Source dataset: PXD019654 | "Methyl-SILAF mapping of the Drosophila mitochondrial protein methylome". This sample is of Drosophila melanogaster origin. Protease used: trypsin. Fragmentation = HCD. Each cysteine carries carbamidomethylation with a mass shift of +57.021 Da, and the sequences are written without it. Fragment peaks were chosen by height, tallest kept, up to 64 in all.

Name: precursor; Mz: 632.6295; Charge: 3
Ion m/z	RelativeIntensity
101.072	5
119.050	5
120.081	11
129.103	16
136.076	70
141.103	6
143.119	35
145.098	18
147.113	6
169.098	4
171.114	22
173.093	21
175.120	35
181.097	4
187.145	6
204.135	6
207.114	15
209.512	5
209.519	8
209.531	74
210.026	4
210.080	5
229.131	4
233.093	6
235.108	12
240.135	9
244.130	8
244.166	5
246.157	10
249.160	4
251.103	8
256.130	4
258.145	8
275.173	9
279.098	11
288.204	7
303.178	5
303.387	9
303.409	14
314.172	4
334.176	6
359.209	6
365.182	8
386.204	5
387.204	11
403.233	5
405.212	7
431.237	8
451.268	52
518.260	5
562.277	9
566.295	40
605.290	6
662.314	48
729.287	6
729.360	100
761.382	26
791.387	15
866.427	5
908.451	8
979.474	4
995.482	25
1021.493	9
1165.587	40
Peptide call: TAATTLEDGGSTQTMQQR
Estimated confidence: 90%
Lower-ranked matches: none found
Modified residues: none; Theoretical neutral mass: 1894.8691 Da; Precursor mass error: -1.3 ppm; Share of listed intensity explained: 13%; Bond coverage: 8 of 17; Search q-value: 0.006; Source protein: LD05679p (Lipt1, Q8SX78); Position in protein: 263-280; Order not fixed by the main ion series: T1-A2, T4-G10, S11-T12, Q13-T14
What each peak is: 175.120 is y1, 303.178 is y2, 431.237 is y3, 562.277 is y4, 791.387 is y6, 979.474 is y8, 173.093 is b2, 244.130 is b3, 145.098 is a2, 101.072 is Q immonium